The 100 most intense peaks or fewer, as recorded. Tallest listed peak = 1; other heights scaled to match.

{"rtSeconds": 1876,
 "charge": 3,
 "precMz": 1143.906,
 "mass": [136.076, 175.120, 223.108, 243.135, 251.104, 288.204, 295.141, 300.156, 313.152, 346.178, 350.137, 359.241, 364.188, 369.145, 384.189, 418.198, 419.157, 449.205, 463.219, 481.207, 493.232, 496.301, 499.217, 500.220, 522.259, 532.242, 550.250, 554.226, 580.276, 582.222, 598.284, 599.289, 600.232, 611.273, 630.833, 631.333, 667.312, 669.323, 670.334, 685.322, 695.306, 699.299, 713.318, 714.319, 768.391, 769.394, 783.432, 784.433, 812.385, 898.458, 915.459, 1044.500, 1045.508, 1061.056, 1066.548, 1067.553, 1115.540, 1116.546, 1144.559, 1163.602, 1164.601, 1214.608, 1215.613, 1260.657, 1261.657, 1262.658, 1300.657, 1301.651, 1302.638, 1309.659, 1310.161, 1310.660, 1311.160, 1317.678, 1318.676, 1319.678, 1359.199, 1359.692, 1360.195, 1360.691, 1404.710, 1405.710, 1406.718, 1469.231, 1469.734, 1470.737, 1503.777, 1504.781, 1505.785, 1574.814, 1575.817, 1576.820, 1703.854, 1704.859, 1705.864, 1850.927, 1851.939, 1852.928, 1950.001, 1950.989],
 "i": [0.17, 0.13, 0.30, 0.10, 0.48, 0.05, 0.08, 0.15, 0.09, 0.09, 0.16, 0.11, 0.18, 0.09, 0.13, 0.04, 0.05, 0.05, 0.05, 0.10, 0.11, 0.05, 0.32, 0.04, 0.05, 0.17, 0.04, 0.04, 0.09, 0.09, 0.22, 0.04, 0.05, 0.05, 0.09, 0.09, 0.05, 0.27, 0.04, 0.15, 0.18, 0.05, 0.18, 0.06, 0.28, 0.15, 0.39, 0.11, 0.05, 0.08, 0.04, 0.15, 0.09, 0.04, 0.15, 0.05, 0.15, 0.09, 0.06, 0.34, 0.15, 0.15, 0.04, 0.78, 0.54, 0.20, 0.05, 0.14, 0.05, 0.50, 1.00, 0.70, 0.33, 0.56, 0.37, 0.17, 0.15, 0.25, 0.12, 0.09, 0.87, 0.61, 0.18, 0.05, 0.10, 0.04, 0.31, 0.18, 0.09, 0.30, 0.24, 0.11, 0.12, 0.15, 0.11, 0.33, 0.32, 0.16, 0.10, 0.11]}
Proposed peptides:
  SYIEGYVPSQADVAVFEAVSGPPPADLC[Propionamide]HALR, 0.75
  something else, 0.25
Observed mass: 3428.696 Da
Annotation: y1 = 175.12; y2 = 288.20; y3 = 359.24; y4 = 496.30; y6 = 783.43; y7 = 898.46; y9 = 1066.55; y10 = 1163.60; y11 = 1260.66; y11++ = 630.83; y12 = 1317.68; y13 = 1404.71; y14 = 1503.78; y15 = 1574.81; y16 = 1703.85; y17 = 1850.93; y18 = 1950.00; y25++ = 1309.66; y26++ = 1359.20; y28++ = 1469.23; b2 = 251.10; b3 = 364.19; b4 = 493.23; b5 = 550.25; b6 = 713.32; b7 = 812.39; y12-NH3 = 1300.66; b3-H2O = 346.18; b5-H2O = 532.24; b6-H2O = 695.31; a2 = 223.11; a5 = 522.26; a6 = 685.32; internal-IE = 243.14; internal-PSQ-H2O = 295.14; internal-IEG = 300.16; internal-PSQ = 313.15; internal-EGY = 350.14; internal-PSQA = 384.19; internal-EGYV = 449.21; internal-YIEG = 463.22; internal-PSQAD = 499.22; internal-PSQADV = 598.28; Y immonium = 136.08; internal-PSQAD 13C = 500.22; internal-PSQADV 13C = 599.29; y11++ 13C = 631.33; b6 13C = 714.32; y6 13C = 784.43; y9 13C = 1067.55; y10 13C = 1164.60; y11 13C = 1261.66; y11 13C2 = 1262.66; y25++ 13C = 1310.16; y25++ 13C2 = 1310.66; y25++ 13C3 = 1311.16; y12 13C = 1318.68; y12 13C2 = 1319.68; y26++ 13C = 1359.69; y26++ 13C2 = 1360.20; y26++ 13C3 = 1360.69; y13 13C = 1405.71; y13 13C2 = 1406.72; y28++ 13C = 1469.73; y14 13C = 1504.78; y14 13C2 = 1505.79; y15 13C = 1575.82; y15 13C2 = 1576.82; y16 13C = 1704.86; y16 13C2 = 1705.86; y17 13C = 1851.94; y17 13C2 = 1852.93; y18 13C = 1950.99

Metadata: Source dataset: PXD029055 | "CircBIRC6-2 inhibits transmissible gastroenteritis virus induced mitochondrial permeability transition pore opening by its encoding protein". The sample under study is from Sus scrofa domesticus. Sample conditions: strain: IPEC-J2; material: cells; genotype: overexpression of Flag-BIRC6-236aa; treatment: TGEV infection; dose: 1 MOI; time: 12 h after infection; extract: anti-Flag immunoprecipitate. Cleavage enzyme: trypsin. The instrument was Orbitrap Fusion Lumos, and the fragmentation method was HCD.